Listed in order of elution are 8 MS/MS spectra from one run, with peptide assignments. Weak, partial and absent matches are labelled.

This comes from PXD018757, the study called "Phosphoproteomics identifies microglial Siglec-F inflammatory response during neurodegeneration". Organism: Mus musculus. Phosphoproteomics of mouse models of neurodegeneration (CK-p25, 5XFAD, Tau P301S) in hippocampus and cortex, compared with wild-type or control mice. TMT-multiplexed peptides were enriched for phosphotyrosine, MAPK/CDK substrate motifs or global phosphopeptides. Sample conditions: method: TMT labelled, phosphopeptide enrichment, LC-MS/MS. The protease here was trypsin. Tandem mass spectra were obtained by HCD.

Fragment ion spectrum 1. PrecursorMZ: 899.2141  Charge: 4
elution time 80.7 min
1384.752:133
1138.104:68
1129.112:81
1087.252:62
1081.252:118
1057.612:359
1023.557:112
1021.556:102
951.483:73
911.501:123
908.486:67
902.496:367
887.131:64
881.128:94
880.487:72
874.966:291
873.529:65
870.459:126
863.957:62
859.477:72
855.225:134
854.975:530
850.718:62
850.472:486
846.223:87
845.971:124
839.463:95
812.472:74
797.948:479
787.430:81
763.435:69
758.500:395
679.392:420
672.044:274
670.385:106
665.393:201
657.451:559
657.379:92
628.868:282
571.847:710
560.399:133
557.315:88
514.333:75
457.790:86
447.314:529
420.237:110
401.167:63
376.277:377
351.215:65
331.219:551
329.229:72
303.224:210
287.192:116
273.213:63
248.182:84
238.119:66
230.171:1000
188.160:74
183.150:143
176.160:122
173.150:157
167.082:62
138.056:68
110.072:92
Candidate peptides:
- [TMT6plex]-TPEK[TMT6plex]LDNTPAS[Phospho]PPRS[Phospho]PTEPSDTPIAK[TMT6plex]	0.90
Labelled peaks:
1384.752:133 <y11+>
1138.104:68 <?>
1129.112:81 <?>
1087.252:62 <?>
1081.252:118 <?>
1057.612:359 <y8+>
1023.557:112 <?>
1021.556:102 <?>
951.483:73 <y15++>
911.501:123 <?>
908.486:67 <?>
902.496:367 <y15-H3PO4++>
887.131:64 <?>
881.128:94 <?>
880.487:72 <?>
874.966:291 <?>
873.529:65 <y6+>
870.459:126 <?>
863.957:62 <?>
859.477:72 <?>
855.225:134 <?>
854.975:530 <?>
850.718:62 <?>
850.472:486 <?>
846.223:87 <?>
845.971:124 <?>
839.463:95 <?>
812.472:74 <int(PEK[TMT6plex]LD)>
797.948:479 <b11-H3PO4++>
787.430:81 <?>
763.435:69 <b10++>
758.500:395 <y5+>
679.392:420 <b8++>
672.044:274 <?>
670.385:106 <b8-H2O++>
665.393:201 <?>
657.451:559 <y4+>
657.379:92 <?>
628.868:282 <b7++>
571.847:710 <b6++>
560.399:133 <y3+>
557.315:88 <b3+>
514.333:75 <b5++>
457.790:86 <b4++>
447.314:529 <y2+>
420.237:110 <?>
401.167:63 <int(PSDT)>
376.277:377 <y1+>
351.215:65 <int(PPR)>
331.219:551 <b1+>
329.229:72 <y4++>
303.224:210 <a1+>
287.192:116 <?>
273.213:63 <?>
248.182:84 <?>
238.119:66 <?>
230.171:1000 <cleaved tag>
188.160:74 <?>
183.150:143 <?>
176.160:122 <?>
173.150:157 <?>
167.082:62 <?>
138.056:68 <?>
110.072:92 <?>

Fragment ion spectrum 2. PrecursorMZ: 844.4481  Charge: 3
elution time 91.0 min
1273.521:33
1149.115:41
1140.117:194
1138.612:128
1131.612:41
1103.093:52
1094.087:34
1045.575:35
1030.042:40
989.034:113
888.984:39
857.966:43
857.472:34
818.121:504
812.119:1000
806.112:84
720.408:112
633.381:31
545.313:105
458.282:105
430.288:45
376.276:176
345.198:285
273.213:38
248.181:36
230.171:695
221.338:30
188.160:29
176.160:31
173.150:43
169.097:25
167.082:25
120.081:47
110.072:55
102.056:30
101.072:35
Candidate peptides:
- [TMT6plex]-DISIS[Phospho]EEEIK[TMT6plex]ESQEK[TMT6plex]	0.85
Labelled peaks:
1273.521:33 <?>
1149.115:41 <?>
1140.117:194 <?>
1138.612:128 <?>
1131.612:41 <?>
1103.093:52 <?>
1094.087:34 <?>
1045.575:35 <?>
1030.042:40 <?>
989.034:113 <?>
888.984:39 <?>
857.966:43 <b11-H3PO4++ M+1>
857.472:34 <b11-H3PO4++>
818.121:504 <?>
812.119:1000 <?>
806.112:84 <?>
720.408:112 <y4+>
633.381:31 <y3+>
545.313:105 <b3+>
458.282:105 <b2+>
430.288:45 <a2+>
376.276:176 <y1+>
345.198:285 <b1+>
273.213:38 <?>
248.181:36 <?>
230.171:695 <cleaved tag>
221.338:30 <?>
188.160:29 <?>
176.160:31 <?>
173.150:43 <?>
169.097:25 <?>
167.082:25 <?>
120.081:47 <?>
110.072:55 <?>
102.056:30 <E immonium>
101.072:35 <Q immonium>

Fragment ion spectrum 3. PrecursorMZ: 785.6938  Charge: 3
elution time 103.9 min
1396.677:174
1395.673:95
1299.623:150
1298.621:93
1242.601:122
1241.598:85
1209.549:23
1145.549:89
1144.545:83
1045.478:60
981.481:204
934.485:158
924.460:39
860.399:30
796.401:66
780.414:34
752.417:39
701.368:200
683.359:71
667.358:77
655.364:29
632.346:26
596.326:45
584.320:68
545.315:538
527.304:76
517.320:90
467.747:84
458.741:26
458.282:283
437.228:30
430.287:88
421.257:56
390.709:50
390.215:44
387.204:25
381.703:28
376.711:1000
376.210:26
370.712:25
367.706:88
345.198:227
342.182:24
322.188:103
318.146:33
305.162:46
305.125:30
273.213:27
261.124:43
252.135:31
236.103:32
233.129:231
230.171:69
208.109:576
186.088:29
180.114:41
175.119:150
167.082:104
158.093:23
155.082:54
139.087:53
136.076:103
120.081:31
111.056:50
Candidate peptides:
- [TMT6plex]-DLSSS[Phospho]PPGPYGQEM[Oxidation]YVFR	0.85
- [TMT6plex]-DLSSSPPGPY[Phospho]GQEM[Oxidation]YVFR	0.10
Labelled peaks (best match):
1396.677:174 <?>
1395.673:95 <y12-CH4SO+>
1299.623:150 <?>
1298.621:93 <y11-CH4SO+>
1242.601:122 <y10-CH4SO+ M+1>
1241.598:85 <y10-CH4SO+>
1209.549:23 <?>
1145.549:89 <y9-CH4SO+ M+1>
1144.545:83 <y9-CH4SO+>
1045.478:60 <y8+>
981.481:204 <y8-CH4SO+>
934.485:158 <?>
924.460:39 <y7-CH4SO+>
860.399:30 <y6+>
796.401:66 <y6-CH4SO+>
780.414:34 <?>
752.417:39 <?>
701.368:200 <b5-H3PO4+>
683.359:71 <?>
667.358:77 <y5-CH4SO+>
655.364:29 <?>
632.346:26 <b4+>
596.326:45 <?>
584.320:68 <y4+>
545.315:538 <b3+>
527.304:76 <b3-H2O+>
517.320:90 <a3+>
467.747:84 <?>
458.741:26 <?>
458.282:283 <b2+>
437.228:30 <?>
430.287:88 <a2+>
421.257:56 <y3+>
390.709:50 <?>
390.215:44 <?>
387.204:25 <?>
381.703:28 <?>
376.711:1000 <?>
376.210:26 <?>
370.712:25 <?>
367.706:88 <?>
345.198:227 <b1+>
342.182:24 <?>
322.188:103 <y2+>
318.146:33 <int(GPY)>
305.162:46 <y2-NH3+>
305.125:30 <?>
273.213:27 <?>
261.124:43 <?>
252.135:31 <int(PPG)>
236.103:32 <?>
233.129:231 <?>
230.171:69 <cleaved tag>
208.109:576 <?>
186.088:29 <?>
180.114:41 <?>
175.119:150 <y1+>
167.082:104 <?>
158.093:23 <y1-NH3+>
155.082:54 <?>
139.087:53 <?>
136.076:103 <Y immonium>
120.081:31 <F immonium>
111.056:50 <?>

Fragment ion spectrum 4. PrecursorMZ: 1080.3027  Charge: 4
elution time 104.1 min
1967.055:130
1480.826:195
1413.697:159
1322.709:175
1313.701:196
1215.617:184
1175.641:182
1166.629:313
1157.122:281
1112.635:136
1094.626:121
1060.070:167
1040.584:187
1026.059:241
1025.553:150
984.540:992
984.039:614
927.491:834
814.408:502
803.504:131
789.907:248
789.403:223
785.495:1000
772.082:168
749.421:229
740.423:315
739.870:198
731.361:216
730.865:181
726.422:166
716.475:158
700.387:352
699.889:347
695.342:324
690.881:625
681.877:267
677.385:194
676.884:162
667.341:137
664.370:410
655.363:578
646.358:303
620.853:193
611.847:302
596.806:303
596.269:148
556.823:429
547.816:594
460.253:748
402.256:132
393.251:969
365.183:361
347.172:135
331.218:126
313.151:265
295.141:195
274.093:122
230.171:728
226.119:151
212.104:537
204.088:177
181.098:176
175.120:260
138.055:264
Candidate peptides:
- [TMT6plex]-EK[TMT6plex]SPPDQS[Phospho]AVPNTPPST[Phospho]PVK[TMT6plex]LEEDLPQEPTSR	0.40
- [TMT6plex]-EK[TMT6plex]S[Phospho]PPDQSAVPNTPPST[Phospho]PVK[TMT6plex]LEEDLPQEPTSR	0.15
- [TMT6plex]-EK[TMT6plex]SPPDQS[Phospho]AVPNT[Phospho]PPSTPVK[TMT6plex]LEEDLPQEPTSR	0.15
- [TMT6plex]-EK[TMT6plex]S[Phospho]PPDQSAVPNT[Phospho]PPSTPVK[TMT6plex]LEEDLPQEPTSR	0.05
Labelled peaks (best match):
1967.055:130 <y15+>
1480.826:195 <?>
1413.697:159 <y12+>
1322.709:175 <?>
1313.701:196 <?>
1215.617:184 <?>
1175.641:182 <?>
1166.629:313 <?>
1157.122:281 <?>
1112.635:136 <b6+>
1094.626:121 <b6-H2O+>
1060.070:167 <?>
1040.584:187 <?>
1026.059:241 <y16-H3PO4++ M+1>
1025.553:150 <y16-H3PO4++>
984.540:992 <y15++ M+1>
984.039:614 <y15++>
927.491:834 <y8+>
814.408:502 <y7+>
803.504:131 <b3+>
789.907:248 <b10++ M+1>
789.403:223 <b10++>
785.495:1000 <b3-H2O+>
772.082:168 <?>
749.421:229 <?>
740.423:315 <?>
739.870:198 <b9++>
731.361:216 <b9-NH3++>
730.865:181 <b9-H2O++>
726.422:166 <?>
716.475:158 <b2+>
700.387:352 <?>
699.889:347 <?>
695.342:324 <b8-H2O++>
690.881:625 <b9-H3PO4++>
681.877:267 <?>
677.385:194 <?>
676.884:162 <?>
667.341:137 <?>
664.370:410 <?>
655.363:578 <b8-H3PO4++>
646.358:303 <?>
620.853:193 <b7++>
611.847:302 <b7-H2O++>
596.806:303 <?>
596.269:148 <?>
556.823:429 <b6++>
547.816:594 <b6-H2O++>
460.253:748 <y4+>
402.256:132 <b3++>
393.251:969 <b3-H2O++>
365.183:361 <?>
347.172:135 <?>
331.218:126 <a1+>
313.151:265 <int(PNT)>
295.141:195 <int(PNT-H2O)>
274.093:122 <?>
230.171:728 <cleaved tag>
226.119:151 <int(PQ)>
212.104:537 <int(PN)>
204.088:177 <?>
181.098:176 <?>
175.120:260 <y1+>
138.055:264 <?>

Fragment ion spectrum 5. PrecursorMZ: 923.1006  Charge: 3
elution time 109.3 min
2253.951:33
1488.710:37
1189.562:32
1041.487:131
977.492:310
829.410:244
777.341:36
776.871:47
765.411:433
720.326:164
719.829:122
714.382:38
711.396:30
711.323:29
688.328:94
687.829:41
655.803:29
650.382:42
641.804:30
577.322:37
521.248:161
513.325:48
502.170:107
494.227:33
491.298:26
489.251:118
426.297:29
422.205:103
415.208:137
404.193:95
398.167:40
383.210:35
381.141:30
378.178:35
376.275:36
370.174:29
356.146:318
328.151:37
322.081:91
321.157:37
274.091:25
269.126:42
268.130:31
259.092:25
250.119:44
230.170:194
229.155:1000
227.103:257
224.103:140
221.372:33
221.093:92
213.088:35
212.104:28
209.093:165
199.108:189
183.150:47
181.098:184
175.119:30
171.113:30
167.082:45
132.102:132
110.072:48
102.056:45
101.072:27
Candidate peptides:
- [TMT6plex]-M[Oxidation]LSHDPDPNGELLPGS[Phospho]PTPEEPI	0.45
- [TMT6plex]-M[Oxidation]LSHDPDPNGELLPGSPT[Phospho]PEEPI	0.40
Labelled peaks (best match):
2253.951:33 <?>
1488.710:37 <?>
1189.562:32 <?>
1041.487:131 <b7+>
977.492:310 <b7-CH4SO+>
829.410:244 <b5+>
777.341:36 <?>
776.871:47 <?>
765.411:433 <b5-CH4SO+>
720.326:164 <b11++ M+1>
719.829:122 <b11++>
714.382:38 <b4+>
711.396:30 <?>
711.323:29 <?>
688.328:94 <?>
687.829:41 <?>
655.803:29 <?>
650.382:42 <b4-CH4SO+>
641.804:30 <?>
577.322:37 <b3+>
521.248:161 <b7++>
513.325:48 <b3-CH4SO+>
502.170:107 <?>
494.227:33 <?>
491.298:26 <?>
489.251:118 <?>
426.297:29 <?>
422.205:103 <?>
415.208:137 <b5++>
404.193:95 <?>
398.167:40 <int(PNGE)>
383.210:35 <?>
381.141:30 <?>
378.178:35 <?>
376.275:36 <?>
370.174:29 <?>
356.146:318 <int(PEE)>
328.151:37 <int(TPE)>
322.081:91 <int(PGS[Phospho])>
321.157:37 <?>
274.091:25 <?>
269.126:42 <int(PNG)>
268.130:31 <?>
259.092:25 <?>
250.119:44 <?>
230.170:194 <cleaved tag>
229.155:1000 <y2+>
227.103:257 <?>
224.103:140 <?>
221.372:33 <?>
221.093:92 <?>
213.088:35 <?>
212.104:28 <?>
209.093:165 <?>
199.108:189 <?>
183.150:47 <?>
181.098:184 <?>
175.119:30 <?>
171.113:30 <?>
167.082:45 <?>
132.102:132 <y1+>
110.072:48 <H immonium>
102.056:45 <E immonium>
101.072:27 <?>

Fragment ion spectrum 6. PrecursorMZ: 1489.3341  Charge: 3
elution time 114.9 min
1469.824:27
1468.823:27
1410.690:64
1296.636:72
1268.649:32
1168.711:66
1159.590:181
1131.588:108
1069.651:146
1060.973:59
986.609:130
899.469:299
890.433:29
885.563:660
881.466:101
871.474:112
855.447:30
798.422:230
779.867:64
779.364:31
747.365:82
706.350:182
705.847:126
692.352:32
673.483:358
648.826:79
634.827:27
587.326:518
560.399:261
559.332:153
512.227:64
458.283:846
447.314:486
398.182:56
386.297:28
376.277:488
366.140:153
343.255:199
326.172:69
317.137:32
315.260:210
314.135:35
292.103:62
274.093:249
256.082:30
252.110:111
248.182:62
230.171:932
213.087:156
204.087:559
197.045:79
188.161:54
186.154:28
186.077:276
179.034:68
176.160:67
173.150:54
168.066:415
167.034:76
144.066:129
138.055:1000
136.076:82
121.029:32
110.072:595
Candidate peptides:
- [TMT6plex]-IDEPNTPYHNM[Oxidation]IGDDEDAYSDS[Phospho]EGNEVM[Oxidation]TPDILAK[TMT6plex]	0.30
- [TMT6plex]-IDEPNTPYHNM[Oxidation]IGDDEDAYS[Phospho]DSEGNEVM[Oxidation]TPDILAK[TMT6plex]	0.30
- [TMT6plex]-IDEPNTPYHNM[Oxidation]IGDDEDAY[Phospho]SDSEGNEVM[Oxidation]TPDILAK[TMT6plex]	0.20
- [TMT6plex]-IDEPNTPYHNM[Oxidation]IGDDEDAYSDSEGNEVM[Oxidation]T[Phospho]PDILAK[TMT6plex]	0.05
Labelled peaks (best match):
1469.824:27 <y12-CH4SO+ M+1>
1468.823:27 <y12-CH4SO+>
1410.690:64 <b10+>
1296.636:72 <b9+>
1268.649:32 <a9+>
1168.711:66 <y9-CH4SO+>
1159.590:181 <b8+>
1131.588:108 <a8+>
1069.651:146 <y8-CH4SO+>
1060.973:59 <?>
986.609:130 <y7+>
899.469:299 <b6+>
890.433:29 <?>
885.563:660 <y6+>
881.466:101 <b6-H2O+>
871.474:112 <a6+>
855.447:30 <?>
798.422:230 <b5+>
779.867:64 <?>
779.364:31 <b11++>
747.365:82 <?>
706.350:182 <b10++ M+1>
705.847:126 <b10++>
692.352:32 <?>
673.483:358 <y4+>
648.826:79 <b9++>
634.827:27 <?>
587.326:518 <b3+>
560.399:261 <y3+>
559.332:153 <a3+>
512.227:64 <int(PYHN)>
458.283:846 <b2+>
447.314:486 <y2+>
398.182:56 <int(PYH)>
386.297:28 <?>
376.277:488 <y1+>
366.140:153 <?>
343.255:199 <b1+>
326.172:69 <int(PDI)>
317.137:32 <?>
315.260:210 <a1+>
314.135:35 <int(TPD)>
292.103:62 <?>
274.093:249 <?>
256.082:30 <?>
252.110:111 <int(HN)>
248.182:62 <?>
230.171:932 <cleaved tag>
213.087:156 <int(PD)>
204.087:559 <?>
197.045:79 <?>
188.161:54 <?>
186.154:28 <?>
186.077:276 <?>
179.034:68 <?>
176.160:67 <?>
173.150:54 <?>
168.066:415 <?>
167.034:76 <?>
144.066:129 <?>
138.055:1000 <?>
136.076:82 <Y immonium>
121.029:32 <?>
110.072:595 <H immonium>

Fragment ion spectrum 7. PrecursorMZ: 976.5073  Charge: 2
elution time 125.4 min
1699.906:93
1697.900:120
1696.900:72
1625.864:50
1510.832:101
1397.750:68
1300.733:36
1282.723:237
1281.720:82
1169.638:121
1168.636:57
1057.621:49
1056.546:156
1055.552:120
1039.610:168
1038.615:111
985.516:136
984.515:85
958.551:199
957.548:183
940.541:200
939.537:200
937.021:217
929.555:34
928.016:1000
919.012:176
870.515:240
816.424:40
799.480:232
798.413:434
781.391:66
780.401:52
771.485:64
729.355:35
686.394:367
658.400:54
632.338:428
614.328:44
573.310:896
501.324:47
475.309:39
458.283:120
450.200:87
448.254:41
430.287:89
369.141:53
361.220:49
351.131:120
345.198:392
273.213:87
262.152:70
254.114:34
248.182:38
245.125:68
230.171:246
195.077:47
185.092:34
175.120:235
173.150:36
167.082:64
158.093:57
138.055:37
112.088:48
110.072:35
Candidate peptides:
- [TMT6plex]-DLDLLASVPS[Phospho]PSSVSR	0.98
Labelled peaks:
1699.906:93 <?>
1697.900:120 <?>
1696.900:72 <?>
1625.864:50 <?>
1510.832:101 <?>
1397.750:68 <?>
1300.733:36 <?>
1282.723:237 <?>
1281.720:82 <y13-H3PO4+>
1169.638:121 <?>
1168.636:57 <y12-H3PO4+>
1057.621:49 <?>
1056.546:156 <y11-H3PO4+ M+1>
1055.552:120 <y11-H3PO4+>
1039.610:168 <?>
1038.615:111 <b8-H2O+>
985.516:136 <?>
984.515:85 <y10-H3PO4+>
958.551:199 <b7+ M+1>
957.548:183 <b7+>
940.541:200 <b7-H2O+ M+1>
939.537:200 <b7-H2O+>
937.021:217 <?>
929.555:34 <a7+>
928.016:1000 <?>
919.012:176 <?>
870.515:240 <b6+>
816.424:40 <?>
799.480:232 <b5+>
798.413:434 <y8-H3PO4+>
781.391:66 <?>
780.401:52 <?>
771.485:64 <a5+>
729.355:35 <?>
686.394:367 <b4+>
658.400:54 <a4+>
632.338:428 <y6+>
614.328:44 <y6-H2O+>
573.310:896 <b3+>
501.324:47 <?>
475.309:39 <?>
458.283:120 <b2+>
450.200:87 <?>
448.254:41 <y4+>
430.287:89 <a2+>
369.141:53 <?>
361.220:49 <y3+>
351.131:120 <?>
345.198:392 <b1+>
273.213:87 <?>
262.152:70 <y2+>
254.114:34 <?>
248.182:38 <?>
245.125:68 <y2-NH3+>
230.171:246 <cleaved tag>
195.077:47 <?>
185.092:34 <int(PS)>
175.120:235 <y1+>
173.150:36 <?>
167.082:64 <int(PS-H2O)>
158.093:57 <y1-NH3+>
138.055:37 <?>
112.088:48 <R-NH3 immonium>
110.072:35 <?>

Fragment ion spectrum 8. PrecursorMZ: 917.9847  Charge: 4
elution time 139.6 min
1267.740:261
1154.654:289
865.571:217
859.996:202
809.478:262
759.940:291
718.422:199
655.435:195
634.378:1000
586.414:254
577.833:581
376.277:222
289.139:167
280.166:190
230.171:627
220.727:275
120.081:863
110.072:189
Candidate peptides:
- [TMT6plex]-HK[TMT6plex]SDVEIPATVTAFSFEDDSAPLS[Phospho]PLK[TMT6plex]	0.85
Labelled peaks:
1267.740:261 <b7+>
1154.654:289 <b6+>
865.571:217 <y6-H3PO4+>
859.996:202 <b12-H2O++>
809.478:262 <b11-H2O++>
759.940:291 <b10-H2O++>
718.422:199 <b9++>
655.435:195 <y4-H3PO4+>
634.378:1000 <b7++>
586.414:254 <y3+>
577.833:581 <b6++>
376.277:222 <y1+>
289.139:167 <?>
280.166:190 <?>
230.171:627 <cleaved tag>
220.727:275 <?>
120.081:863 <F immonium>
110.072:189 <H immonium>